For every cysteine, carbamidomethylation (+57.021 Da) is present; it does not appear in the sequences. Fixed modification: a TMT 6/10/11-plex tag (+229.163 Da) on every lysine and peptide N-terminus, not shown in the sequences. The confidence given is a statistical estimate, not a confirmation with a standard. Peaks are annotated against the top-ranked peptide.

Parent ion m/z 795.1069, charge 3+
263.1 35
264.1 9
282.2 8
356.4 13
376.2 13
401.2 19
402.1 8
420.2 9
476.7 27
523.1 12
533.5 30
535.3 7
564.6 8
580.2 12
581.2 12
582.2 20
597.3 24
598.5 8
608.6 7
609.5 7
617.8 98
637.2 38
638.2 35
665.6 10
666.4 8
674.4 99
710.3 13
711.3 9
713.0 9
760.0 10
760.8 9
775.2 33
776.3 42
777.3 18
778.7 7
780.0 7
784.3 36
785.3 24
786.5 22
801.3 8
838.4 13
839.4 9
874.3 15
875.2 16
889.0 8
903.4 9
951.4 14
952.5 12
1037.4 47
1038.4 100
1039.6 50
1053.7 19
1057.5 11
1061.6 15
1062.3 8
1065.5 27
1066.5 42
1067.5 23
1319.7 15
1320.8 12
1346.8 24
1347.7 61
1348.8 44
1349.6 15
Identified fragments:
ion	m/z
y2 +PF	263.1
y4 +PY	523.1
y5 +G	580.2
y6 +G	637.2
y7 +F	784.3
y10 +PGV	1037.4
b2 +GN	401.2
b4 +PV	597.3
b5 +L	710.3
b6 +Q	838.4
b7 +L	951.4
b8 +N	1065.5
b10(2+) +PA	617.8
b11 +L	1346.8
b15(2+)	874.3
Putative IDs:
* GNPVLQLNPALPGVFGGPYPF, probability 99%
Modifications: only the fixed ones
Molecular formula: C112[13C]4H172N25[15N]O28
Calculated mass: 2382.2939 Da
Precursor error: +2.1 ppm
Matched intensity: 30%
Bonds covered: 13 of 20
Residues whose order the peaks leave open: G1-N2, P3-V4, P9-A10, P12-V14, P18-Y19, P20-F21

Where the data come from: The origin of the sample is Homo sapiens. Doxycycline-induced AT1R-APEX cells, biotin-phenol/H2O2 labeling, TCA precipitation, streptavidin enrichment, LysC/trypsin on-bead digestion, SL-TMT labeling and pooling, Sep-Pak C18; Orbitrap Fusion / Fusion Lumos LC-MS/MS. Sample conditions: material: cells (streptavidin-enriched proximity-labeled proteins); genotype: doxycycline-inducible AT1R-APEX overexpression; extract: biotin-streptavidin enrichment; method: TMT multiplexed labeling, Orbitrap. The digesting enzyme was trypsin. The fragmentation method was CID. Fragment m/z values are accurate only to about 0.5.